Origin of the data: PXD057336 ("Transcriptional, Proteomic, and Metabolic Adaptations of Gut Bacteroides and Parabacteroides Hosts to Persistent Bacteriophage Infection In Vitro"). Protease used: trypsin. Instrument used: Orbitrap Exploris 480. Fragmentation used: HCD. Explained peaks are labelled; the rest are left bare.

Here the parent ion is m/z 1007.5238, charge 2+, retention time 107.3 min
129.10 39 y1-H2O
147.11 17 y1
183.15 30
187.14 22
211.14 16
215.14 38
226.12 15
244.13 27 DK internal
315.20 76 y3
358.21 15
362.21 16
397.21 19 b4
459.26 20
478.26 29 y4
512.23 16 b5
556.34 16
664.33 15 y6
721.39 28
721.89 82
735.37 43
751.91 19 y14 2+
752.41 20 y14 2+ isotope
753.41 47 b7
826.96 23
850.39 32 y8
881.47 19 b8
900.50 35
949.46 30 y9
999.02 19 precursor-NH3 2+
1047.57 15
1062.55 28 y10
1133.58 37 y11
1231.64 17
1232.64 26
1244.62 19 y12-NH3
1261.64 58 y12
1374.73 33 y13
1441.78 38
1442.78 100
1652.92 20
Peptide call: [-17.0265]-QSVVDKIQALVDAGEYPAK
Confidence in the match: confident
Modifications: cyclisation to pyroglutamate on the N-terminus
Theoretical neutral mass: 2013.0419 Da
Share of listed intensity explained: 49%
Cleavages seen: 12 of 18
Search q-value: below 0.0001
Precursor neutral mass: 2013.033 Da
Order not shown by the fragments: Q1-V4, D12-A13, G14-E15, P17-A18
Likely interfering peptide: TIFPIPLGQAASFNPQIAK, 2+, precursor 1007.06. Ions: b2 215.14, b3 362.21, b4 459.26, y5 556.34, y12 1231.64, y14 1441.78